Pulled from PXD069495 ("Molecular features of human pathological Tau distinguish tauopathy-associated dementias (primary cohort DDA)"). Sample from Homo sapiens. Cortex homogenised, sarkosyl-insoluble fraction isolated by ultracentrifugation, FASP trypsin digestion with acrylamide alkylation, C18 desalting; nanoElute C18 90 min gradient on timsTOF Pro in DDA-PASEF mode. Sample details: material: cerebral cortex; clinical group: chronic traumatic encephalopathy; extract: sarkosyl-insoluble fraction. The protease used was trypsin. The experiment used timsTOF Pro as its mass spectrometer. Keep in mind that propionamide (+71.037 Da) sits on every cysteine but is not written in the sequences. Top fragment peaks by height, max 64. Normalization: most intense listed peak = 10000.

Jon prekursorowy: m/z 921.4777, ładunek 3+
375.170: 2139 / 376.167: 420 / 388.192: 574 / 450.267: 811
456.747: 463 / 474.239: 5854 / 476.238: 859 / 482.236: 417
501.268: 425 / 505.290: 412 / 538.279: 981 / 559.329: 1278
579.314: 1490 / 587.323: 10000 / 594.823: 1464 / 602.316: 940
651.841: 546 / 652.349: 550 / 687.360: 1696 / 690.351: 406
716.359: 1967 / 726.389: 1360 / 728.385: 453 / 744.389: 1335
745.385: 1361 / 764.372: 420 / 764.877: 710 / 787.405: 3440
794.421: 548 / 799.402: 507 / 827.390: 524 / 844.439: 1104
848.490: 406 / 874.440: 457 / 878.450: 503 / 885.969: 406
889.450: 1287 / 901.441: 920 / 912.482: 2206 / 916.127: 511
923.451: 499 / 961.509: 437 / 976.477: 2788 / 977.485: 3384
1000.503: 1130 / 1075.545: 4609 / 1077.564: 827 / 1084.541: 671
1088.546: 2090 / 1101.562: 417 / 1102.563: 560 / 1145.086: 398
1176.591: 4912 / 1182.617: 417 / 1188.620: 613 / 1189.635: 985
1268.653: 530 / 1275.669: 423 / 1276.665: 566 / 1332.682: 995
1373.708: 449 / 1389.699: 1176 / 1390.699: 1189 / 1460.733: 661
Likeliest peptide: NIM(ox)VIPDLYLNAGGVTVSYFEW(kyn)LK
Conf.: 85%
Mass error: +2.7 ppm; Order not shown by the fragments: N1-M3, P6-D7, W22-K24
Ion assignments:
  450.267 y3
  579.314 y4
  726.389 y5
  889.450 y6
  976.477 y7
  538.279 y8++
  1176.591 y9
  1275.669 y10
  1332.682 y11
  1389.699 y12
  1460.733 y13
  844.439 y15++
  1088.546 y19++
  1145.086 y20++
  375.170 b3
  474.239 b4
  587.323 b5
  799.402 b7
  912.482 b8
  1075.545 b9
  1188.620 b10
  1373.708 b12
  848.490 b8-CH4SO
  559.329 a5
  602.316 internal-PDLYL
  716.359 internal-PDLYLN
  977.485 y7 isotope
  1276.665 y10 isotope
  1390.699 y12 isotope